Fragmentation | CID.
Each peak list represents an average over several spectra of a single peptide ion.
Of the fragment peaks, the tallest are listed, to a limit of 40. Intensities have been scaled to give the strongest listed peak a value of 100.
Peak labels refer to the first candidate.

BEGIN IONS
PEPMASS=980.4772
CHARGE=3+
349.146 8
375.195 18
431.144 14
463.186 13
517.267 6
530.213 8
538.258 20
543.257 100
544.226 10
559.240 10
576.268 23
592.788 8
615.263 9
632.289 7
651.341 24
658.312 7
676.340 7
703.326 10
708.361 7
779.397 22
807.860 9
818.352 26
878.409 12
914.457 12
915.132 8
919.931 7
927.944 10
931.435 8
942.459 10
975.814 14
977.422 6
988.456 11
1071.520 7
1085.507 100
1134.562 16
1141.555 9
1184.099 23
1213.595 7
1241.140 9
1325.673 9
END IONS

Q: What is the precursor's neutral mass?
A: Multiplying (m/z − 1.00728) by 3 gives a neutral mass of 2938.410 Da.

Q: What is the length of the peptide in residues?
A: Peptide length = 28 residues.

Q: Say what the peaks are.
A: 517.267 = y5, 632.289 = y6, 703.326 = y7, 818.352 = y8, 931.435 = y9, 988.456 = y10, 1085.507 = y11, 543.257 = y11^2, 592.788 = y12^2, 807.860 = y16^2, 375.195 = b3, 538.258 = b4, 651.341 = b5, 708.361 = b6, 779.397 = b7, 942.459 = b8, 1141.555 = b10, 1325.673 = b12, 615.263 = y6-NH3, 914.457 = a8, 431.144 = internal-NNSD

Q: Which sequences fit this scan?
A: NLFYLGAYQAAINNSDVPGLDADAAAER
Match probability: 0.99

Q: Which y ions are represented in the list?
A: y5, y6, y7, y8, y9, y10, y11, y12 and y16.

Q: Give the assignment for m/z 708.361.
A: Peak at m/z 708.361, assigned b6: the first 6 residues (NLFYLG), charge 1+.